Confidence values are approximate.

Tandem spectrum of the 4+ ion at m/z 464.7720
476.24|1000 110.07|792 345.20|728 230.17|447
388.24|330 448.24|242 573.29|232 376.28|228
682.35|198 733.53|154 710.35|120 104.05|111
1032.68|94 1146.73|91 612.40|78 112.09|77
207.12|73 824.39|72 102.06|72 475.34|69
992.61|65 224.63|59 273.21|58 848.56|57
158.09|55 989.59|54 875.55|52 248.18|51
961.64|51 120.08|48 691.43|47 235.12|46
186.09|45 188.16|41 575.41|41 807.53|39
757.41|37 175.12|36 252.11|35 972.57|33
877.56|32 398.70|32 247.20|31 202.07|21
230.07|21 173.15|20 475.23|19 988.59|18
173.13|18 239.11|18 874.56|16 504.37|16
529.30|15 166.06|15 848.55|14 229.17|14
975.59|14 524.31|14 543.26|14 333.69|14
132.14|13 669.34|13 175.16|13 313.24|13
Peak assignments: 104.05 is M immonium, 110.07 is H immonium, 158.09 is internal NA-CO, 186.09 is internal NA, 207.12 is internal PH-CO, 230.17 is tag ion, 235.12 is internal PH, 252.11 is internal HN, 345.20 is b1, 376.28 is y1, 448.24 is a2, 476.24 is b2, 573.29 is b3, 682.35 is a4, 710.35 is b4, 733.53 is y2, 824.39 is b5, 848.56 is y3, 961.64 is y4, 1032.68 is y5, 1146.73 is y6
Match: [TMT6plex]-DMPHNALDK[TMT6plex]K[TMT6plex] (0.99)
Mods: a TMT 6/10/11-plex tag on the N-terminus, a TMT 6/10/11-plex tag on K9 and a TMT 6/10/11-plex tag on K10
Calculated mass: 1855.0594 Da
Precursor error: -0.3 ppm
Intensity explained: 74%
Bonds covered: 9 of 9
Organism: Homo sapiens
Order not fixed by the main ion series: none

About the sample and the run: Species of origin: Homo sapiens. Protease: trypsin.